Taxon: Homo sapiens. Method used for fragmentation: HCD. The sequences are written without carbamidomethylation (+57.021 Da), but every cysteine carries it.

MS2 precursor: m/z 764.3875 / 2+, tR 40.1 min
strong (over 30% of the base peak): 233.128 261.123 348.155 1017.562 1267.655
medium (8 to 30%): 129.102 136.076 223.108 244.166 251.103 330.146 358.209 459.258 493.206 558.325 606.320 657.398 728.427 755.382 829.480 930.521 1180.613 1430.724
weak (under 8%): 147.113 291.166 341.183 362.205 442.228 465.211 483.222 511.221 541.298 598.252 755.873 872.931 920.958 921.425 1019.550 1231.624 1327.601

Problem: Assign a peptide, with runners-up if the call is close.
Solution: PYSYSTTAVVTNPK
Match confidence: 99%
Other possibilities: none in contention

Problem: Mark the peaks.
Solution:
* 129.10 = y(1)-H2O+
* 136.08 = Imm-Y
* 147.11 = y(1)+
* 223.11 = int YS-CO
* 233.13 = a(2)+
* 244.17 = y(2)+
* 251.10 = int YS
* 261.12 = b(2)+
* 330.15 = b(3)-H2O+
* 341.18 = y(3)-NH3+
* 348.16 = b(3)+
* 358.21 = y(3)+
* 442.23 = y(4)-NH3+
* 459.26 = y(4)+
* 483.22 = a(4)+
* 493.21 = b(4)-H2O+
* 511.22 = b(4)+
* 541.30 = y(5)-NH3+
* 558.33 = y(5)+
* 598.25 = b(5)+
* 657.40 = y(6)+
* 728.43 = y(7)+
* 755.38 = p-H2O++
* 755.87 = p-NH3++
* 829.48 = y(8)+
* 930.52 = y(9)+
* 1017.56 = y(10)+
* 1180.61 = y(11)+
* 1267.66 = y(12)+
* 1430.72 = y(13)+